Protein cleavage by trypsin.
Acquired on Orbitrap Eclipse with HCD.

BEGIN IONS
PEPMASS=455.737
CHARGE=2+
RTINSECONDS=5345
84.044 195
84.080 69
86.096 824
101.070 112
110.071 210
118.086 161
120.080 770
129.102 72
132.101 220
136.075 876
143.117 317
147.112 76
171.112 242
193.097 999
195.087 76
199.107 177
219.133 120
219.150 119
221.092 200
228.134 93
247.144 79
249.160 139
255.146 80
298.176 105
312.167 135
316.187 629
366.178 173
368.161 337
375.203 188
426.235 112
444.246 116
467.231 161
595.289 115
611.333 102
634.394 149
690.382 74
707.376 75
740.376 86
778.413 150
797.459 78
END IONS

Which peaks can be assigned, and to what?
- y1 +V, 118.086
- y2 +T, 219.133
- y3 +P, 316.187
- y4 +Q, 444.246
- y6 +FV, 690.382
- b2 +GY, 221.092
- b3 +F, 368.161
- b4 +V, 467.231
- b5 +Q, 595.289
- y3-H2O, 298.176
- y4-H2O, 426.235
- a2, 193.097
- int PT-CO, 171.112
- int PT, 199.107
- int FV-CO, 219.150
- int VQ, 228.134
- int FV, 247.144
- int FVQ, 375.203
- imm. Q-NH3, 84.044
- imm. Q, 101.070
- imm. F, 120.080
- imm. Y, 136.075

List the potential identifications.
GYFVQPTV
Probability: 99%
Other candidates: none close

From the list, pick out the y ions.
y1, y2, y3, y4 and y6.

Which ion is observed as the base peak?
Peak m/z 193.097 -> a2: the first 2 residues (GY), charge 1+, minus CO.

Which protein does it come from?
Aldehyde dehydrogenase 1A1 (ALDH1A1, P00352), residues 379 to 386.